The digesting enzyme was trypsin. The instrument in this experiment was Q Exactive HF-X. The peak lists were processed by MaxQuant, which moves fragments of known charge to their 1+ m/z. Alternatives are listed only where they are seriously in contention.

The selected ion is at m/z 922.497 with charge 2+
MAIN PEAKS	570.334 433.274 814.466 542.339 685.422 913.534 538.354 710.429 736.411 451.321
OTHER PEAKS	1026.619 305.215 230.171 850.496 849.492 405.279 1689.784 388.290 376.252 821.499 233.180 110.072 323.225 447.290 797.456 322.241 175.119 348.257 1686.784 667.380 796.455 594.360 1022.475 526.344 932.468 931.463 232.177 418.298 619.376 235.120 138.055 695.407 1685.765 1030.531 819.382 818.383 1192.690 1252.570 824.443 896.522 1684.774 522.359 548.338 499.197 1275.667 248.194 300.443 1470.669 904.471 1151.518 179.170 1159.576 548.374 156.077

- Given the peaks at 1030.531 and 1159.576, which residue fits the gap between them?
  The spacing of 129.045 matches glutamate (E), whose residue mass is 129.043.

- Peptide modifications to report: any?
  Yes, specifically a TMTpro tag on the N-terminus, trioxidation on C4 and a TMTpro tag on K10.

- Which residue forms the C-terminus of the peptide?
  Lysine [K].

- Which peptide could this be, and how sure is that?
  - [TMTpro]-QHPC[Trioxidation]LVEFSK[TMTpro], strong, 90%

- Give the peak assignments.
  451.321 -> y1 +K[TMTpro] | 538.354 -> y2 +S | 685.422 -> y3 +F | 814.466 -> y4 +E | 913.534 -> y5 +V | 1026.619 -> y6 +L | 433.274 -> b1 +[TMTpro]-Q | 570.334 -> b2 +H | 667.380 -> b3 +P | 818.383 -> b4 +C[Trioxidation] | 931.463 -> b5 +L | 1030.531 -> b6 +V | 1159.576 -> b7 +E | 796.455 -> y4-H2O | 405.279 -> a1 | 542.339 -> a2 | 235.120 -> internal HP | 499.197 -> internal HPC[Trioxidation]L | 110.072 -> immonium H | 305.215 -> tag ion | 819.382 -> b4 isotope | 932.468 -> b5 isotope

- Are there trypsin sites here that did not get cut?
  No site was missed.

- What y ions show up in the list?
  y1, y2, y3, y4, y5 and y6.

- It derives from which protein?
  Ryanodine receptor 2 (RYR2, Q92736), residues 914 to 923 (shared; other genes: 1).

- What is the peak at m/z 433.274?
  For m/z 433.274, the assignment is b1: the first residue (Q), charge 1+.